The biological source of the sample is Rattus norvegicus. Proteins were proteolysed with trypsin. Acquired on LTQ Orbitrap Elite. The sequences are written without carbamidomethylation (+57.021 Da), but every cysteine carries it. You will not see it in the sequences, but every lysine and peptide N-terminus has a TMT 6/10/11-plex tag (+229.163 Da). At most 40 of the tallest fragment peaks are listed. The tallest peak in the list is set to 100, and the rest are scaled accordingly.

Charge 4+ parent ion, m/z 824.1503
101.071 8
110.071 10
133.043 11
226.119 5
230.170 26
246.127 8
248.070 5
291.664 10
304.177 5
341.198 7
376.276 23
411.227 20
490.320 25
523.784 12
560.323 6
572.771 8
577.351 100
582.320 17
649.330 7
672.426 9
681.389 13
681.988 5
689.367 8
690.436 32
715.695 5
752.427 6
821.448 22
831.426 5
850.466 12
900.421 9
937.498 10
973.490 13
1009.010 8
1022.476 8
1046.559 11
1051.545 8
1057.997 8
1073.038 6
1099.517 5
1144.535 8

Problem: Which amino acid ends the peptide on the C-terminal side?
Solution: That is lysine (K).

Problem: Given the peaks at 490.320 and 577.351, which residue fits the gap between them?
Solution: They sit 87.031 apart, and that matches serine (S) (residue mass 87.032).

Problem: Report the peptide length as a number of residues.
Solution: Residue count: 26.

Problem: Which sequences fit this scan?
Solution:
* QSHVAS[+79.9663]PQPPHPGEVADAQNSCISNK (prob. 99%)

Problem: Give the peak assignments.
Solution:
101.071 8 immonium Q
110.071 10 immonium H
133.043 11 immonium C(cam)
226.119 5 internal PQ
230.170 26 cleaved tag
246.127 8 ?
248.070 5 internal SC
291.664 10 b3^2
304.177 5 ?
341.198 7 b4^2
376.276 23 y1
411.227 20 b6-98^2
490.320 25 y2
523.784 12 b8-98^2
560.323 6 y3-17
572.771 8 b8^2
577.351 100 y3
582.320 17 b3
649.330 7 ?
672.426 9 y4-18
681.389 13 b4
681.988 5 b17^3
689.367 8 b11-98^2
690.436 32 y4
715.695 5 ?
752.427 6 b5
821.448 22 b6-98
831.426 5 ?
850.466 12 y5
900.421 9 ?
937.498 10 y6
973.490 13 b17-98^2
1009.010 8 b18-98^2
1022.476 8 b17^2
1046.559 11 b8-98
1051.545 8 y7
1057.997 8 b18^2
1073.038 6 b19-98^2
1099.517 5 ?
1144.535 8 b8

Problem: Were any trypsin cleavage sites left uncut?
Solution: Missed sites: 0.

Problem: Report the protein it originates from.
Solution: SURP and G-patch domain-containing protein 1 (Sugp1, Q68FU8), residues 56 to 81.

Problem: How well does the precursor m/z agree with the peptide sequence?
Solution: A theoretical m/z of 824.1498 puts the error at +0.6 ppm.

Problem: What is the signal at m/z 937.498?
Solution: The peak at m/z 937.498 is y6: the last 6 residues (SCISNK), charge 1+.